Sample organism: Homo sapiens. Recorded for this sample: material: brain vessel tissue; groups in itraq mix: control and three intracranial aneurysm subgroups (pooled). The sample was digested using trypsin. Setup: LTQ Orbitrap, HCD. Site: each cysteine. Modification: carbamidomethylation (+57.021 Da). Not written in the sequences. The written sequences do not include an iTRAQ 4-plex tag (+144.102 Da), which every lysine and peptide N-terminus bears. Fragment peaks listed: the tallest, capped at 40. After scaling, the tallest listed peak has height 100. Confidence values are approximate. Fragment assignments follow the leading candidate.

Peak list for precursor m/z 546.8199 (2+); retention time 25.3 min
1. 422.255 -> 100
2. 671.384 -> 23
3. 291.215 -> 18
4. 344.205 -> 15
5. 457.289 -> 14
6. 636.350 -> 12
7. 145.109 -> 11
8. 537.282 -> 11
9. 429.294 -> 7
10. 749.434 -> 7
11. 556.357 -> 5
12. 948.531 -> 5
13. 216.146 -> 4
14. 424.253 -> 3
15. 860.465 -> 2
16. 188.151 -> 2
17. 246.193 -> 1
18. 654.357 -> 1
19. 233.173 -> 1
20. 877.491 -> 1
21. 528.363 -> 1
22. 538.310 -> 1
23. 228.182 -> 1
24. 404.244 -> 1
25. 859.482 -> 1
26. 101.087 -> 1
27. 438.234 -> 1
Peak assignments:
y2 422.26
b5 671.38
y1 291.22
b2 344.21
b3 457.29
y4 636.35
tag ion 145.11
y3 537.28
a3 429.29
y5 749.43
b4 556.36
b1 216.15
y6-NH3 860.47
a1 188.15
b5-NH3 654.36
y6 877.49
a4 528.36
precursor-NH3²⁺ 538.31
y2-H2O 404.24
y6-H2O 859.48
Possible peptides: {"AQLVDMK": 0.99}
Mods: only the fixed ones | Elemental formula: C42[13C]6H85N11[15N]2O13S | Mass error: -0.0 ppm | Intensity explained: 95%